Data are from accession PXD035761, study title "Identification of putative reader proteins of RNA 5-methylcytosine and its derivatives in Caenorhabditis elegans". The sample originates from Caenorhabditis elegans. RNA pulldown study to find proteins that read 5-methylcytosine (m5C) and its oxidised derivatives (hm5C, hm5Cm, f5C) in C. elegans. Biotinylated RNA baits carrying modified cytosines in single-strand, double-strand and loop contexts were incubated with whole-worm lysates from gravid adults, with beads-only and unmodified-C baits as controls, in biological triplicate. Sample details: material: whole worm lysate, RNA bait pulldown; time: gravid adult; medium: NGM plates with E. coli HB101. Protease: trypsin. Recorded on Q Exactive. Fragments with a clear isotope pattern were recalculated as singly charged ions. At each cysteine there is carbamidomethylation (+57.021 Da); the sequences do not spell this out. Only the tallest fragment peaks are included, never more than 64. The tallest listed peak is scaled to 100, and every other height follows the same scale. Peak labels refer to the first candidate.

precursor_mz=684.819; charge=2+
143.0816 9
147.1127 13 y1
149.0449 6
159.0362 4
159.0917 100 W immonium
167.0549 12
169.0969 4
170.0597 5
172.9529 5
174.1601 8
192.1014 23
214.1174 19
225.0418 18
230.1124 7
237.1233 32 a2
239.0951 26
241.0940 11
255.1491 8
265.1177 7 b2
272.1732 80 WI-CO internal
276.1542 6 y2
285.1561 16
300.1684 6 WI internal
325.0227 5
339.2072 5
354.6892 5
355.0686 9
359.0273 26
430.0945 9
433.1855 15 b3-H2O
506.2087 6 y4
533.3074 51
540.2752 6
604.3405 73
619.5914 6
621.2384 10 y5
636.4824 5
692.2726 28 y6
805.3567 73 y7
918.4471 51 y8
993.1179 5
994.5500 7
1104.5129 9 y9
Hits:
- YTWILADS[Formyl]DEK, probability 90%
Mods: formylation on S8; Formula: C62H89N13O22; Matched intensity: 53%; Cleavages seen: 8 of 10; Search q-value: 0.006; Protein's organism: Caenorhabditis elegans; Neutral mass: 1367.623 Da